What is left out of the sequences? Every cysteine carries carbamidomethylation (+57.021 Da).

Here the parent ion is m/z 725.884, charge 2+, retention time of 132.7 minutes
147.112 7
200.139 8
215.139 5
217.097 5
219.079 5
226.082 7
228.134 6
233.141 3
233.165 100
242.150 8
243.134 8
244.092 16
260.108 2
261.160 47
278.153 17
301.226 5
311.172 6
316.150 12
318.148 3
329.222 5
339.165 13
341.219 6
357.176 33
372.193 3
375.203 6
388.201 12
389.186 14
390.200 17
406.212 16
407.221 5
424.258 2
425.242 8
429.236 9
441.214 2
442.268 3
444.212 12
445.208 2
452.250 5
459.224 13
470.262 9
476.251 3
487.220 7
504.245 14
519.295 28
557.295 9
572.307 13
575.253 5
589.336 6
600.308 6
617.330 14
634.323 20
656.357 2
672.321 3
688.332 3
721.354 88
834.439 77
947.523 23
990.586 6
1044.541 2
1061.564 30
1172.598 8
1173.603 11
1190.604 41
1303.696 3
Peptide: FLENLISDLQMK 99%
Mods: none
Monoisotopic mass: 1449.7538 Da
Explained intensity: 85%
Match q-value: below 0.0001
Observed mass: 1449.753 Da
Order taken from the database: none
Ion assignments:
147.112 7 y1
200.139 8 internal NL-CO
215.139 5 internal LE-CO
217.097 5 unassigned
219.079 5 unassigned
226.082 7 internal EN-H2O
228.134 6 internal NL
233.141 3 unassigned
233.165 100 a2
242.150 8 internal LQ
243.134 8 internal LE
244.092 16 internal EN
260.108 2 internal QM
261.160 47 b2
278.153 17 y2
301.226 5 unassigned
311.172 6 unassigned
316.150 12 internal ISD
318.148 3 unassigned
329.222 5 unassigned
339.165 13 internal LEN-H2O
341.219 6 internal NLI
357.176 33 internal LEN
372.193 3 b3-H2O
375.203 6 unassigned
388.201 12 y3-H2O
389.186 14 y3-NH3
390.200 17 b3
406.212 16 y3
407.221 5 unassigned
424.258 2 unassigned
425.242 8 unassigned
429.236 9 internal LISD
441.214 2 unassigned
442.268 3 unassigned
444.212 12 unassigned
445.208 2 unassigned
452.250 5 unassigned
459.224 13 unassigned
470.262 9 internal LENL
476.251 3 a4
487.220 7 b4-NH3
504.245 14 b4
519.295 28 y4
557.295 9 unassigned
572.307 13 unassigned
575.253 5 unassigned
589.336 6 a5
600.308 6 b5-NH3
617.330 14 b5
634.323 20 y5
656.357 2 unassigned
672.321 3 unassigned
688.332 3 unassigned
721.354 88 y6
834.439 77 y7
947.523 23 y8
990.586 6 unassigned
1044.541 2 y9-NH3
1061.564 30 y9
1172.598 8 y10-H2O
1173.603 11 y10-H2O 13C
1190.604 41 y10
1303.696 3 y11

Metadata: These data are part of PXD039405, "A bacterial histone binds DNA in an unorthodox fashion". Recorded for this sample: organism: Bdellovibrio bacteriovorus; material: cells; extract: whole cell extract; method: Q Exactive, HCD, 120 min gradient. Digested with trypsin. Fragmentation type: HCD.